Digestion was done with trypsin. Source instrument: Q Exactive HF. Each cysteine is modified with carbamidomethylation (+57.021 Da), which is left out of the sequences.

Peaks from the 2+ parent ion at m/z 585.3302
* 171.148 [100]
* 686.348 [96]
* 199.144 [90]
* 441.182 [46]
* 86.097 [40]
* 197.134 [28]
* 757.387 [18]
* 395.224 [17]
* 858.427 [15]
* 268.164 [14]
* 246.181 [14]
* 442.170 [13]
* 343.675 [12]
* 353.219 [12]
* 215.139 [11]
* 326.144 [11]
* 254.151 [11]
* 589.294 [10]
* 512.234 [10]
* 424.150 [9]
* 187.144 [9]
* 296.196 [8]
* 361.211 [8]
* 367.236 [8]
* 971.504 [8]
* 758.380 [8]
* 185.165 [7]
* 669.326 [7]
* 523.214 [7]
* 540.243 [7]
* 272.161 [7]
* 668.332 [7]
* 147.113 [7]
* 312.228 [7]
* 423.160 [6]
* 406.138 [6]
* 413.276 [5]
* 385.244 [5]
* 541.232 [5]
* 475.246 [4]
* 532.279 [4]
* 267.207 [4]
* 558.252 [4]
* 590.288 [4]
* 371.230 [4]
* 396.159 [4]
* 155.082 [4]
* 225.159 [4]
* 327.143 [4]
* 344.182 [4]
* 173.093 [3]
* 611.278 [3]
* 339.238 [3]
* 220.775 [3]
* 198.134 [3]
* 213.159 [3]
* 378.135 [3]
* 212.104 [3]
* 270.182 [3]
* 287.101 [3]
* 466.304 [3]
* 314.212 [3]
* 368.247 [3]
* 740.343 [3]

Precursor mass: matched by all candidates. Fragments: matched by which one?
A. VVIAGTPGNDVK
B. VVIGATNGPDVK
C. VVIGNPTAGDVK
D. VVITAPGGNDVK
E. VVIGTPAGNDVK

Option D. The b and y ion matches total 9 for A, 7 for B, 8 for C, 14 for D and 9 for E.

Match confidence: high
Fragment ions: imm L/I at 86.097, y_1+ at 147.113, internal PG at 155.082, a_2+ at 171.148, internal TA at 173.093, internal VI-CO at 185.165, internal IT-CO at 187.144, b_2+ at 199.144, internal PGG at 212.104, internal VI at 213.159, internal IT at 215.139, y_2+ at 246.181, internal GND at 287.101, b_3+ at 312.228, internal PGGN at 326.144, y_7++ at 343.675, y_3-NH3+ at 344.182, y_3+ at 361.211, internal VITA at 385.244, b_4+ at 413.276, b_5-H2O+ at 466.304, y_4+ at 475.246, y_5+ at 532.279, internal PGGNDV at 540.243, y_6+ at 589.294, y_7-H2O+ at 668.332, y_7-NH3+ at 669.326, y_7+ at 686.348, y_8+ at 757.387, y_9+ at 858.427, y_10+ at 971.504